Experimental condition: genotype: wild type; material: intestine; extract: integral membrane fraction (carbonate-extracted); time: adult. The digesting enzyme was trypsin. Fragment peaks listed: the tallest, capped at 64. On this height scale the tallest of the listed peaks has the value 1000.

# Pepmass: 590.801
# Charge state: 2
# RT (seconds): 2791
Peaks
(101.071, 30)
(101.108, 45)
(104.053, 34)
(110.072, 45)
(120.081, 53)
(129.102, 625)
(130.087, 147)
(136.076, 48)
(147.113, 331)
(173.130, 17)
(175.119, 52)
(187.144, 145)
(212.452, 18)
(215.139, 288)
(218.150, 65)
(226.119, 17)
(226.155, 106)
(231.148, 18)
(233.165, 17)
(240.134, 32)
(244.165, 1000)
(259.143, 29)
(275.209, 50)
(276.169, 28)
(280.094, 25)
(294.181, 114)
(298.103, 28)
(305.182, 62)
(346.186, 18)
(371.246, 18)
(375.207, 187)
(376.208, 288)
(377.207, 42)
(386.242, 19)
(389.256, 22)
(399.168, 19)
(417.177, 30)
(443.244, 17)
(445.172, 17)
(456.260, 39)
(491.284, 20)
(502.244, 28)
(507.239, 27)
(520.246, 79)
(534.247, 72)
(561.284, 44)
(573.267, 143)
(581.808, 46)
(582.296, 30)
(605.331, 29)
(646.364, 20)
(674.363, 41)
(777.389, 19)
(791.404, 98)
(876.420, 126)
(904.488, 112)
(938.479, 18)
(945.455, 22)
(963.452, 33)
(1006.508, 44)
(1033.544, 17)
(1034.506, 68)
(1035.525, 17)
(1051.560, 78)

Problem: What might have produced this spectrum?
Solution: REFQLSDSAK [99%]

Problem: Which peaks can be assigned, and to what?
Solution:
| m/z | ion |
|---|---|
| 129.10 | y1-H2O |
| 147.11 | y1 |
| 130.09 | y1-NH3 |
| 876.42 | b7 |
| 218.15 | y2 |
| 305.18 | y3 |
| 120.08 | immonium F |
| 101.11 | immonium K |
| 674.36 | b5 |
| 963.45 | b8 |
| 101.07 | immonium Q |
| 507.24 | y5 |
| 646.36 | a5 |
Probable co-eluting peptide: KFIWNSEKK (2+), giving y2 275.21, b2 276.17, b3 389.26, y4 491.28, y6 791.40, y7 904.49, b8 1033.54, y8 1051.56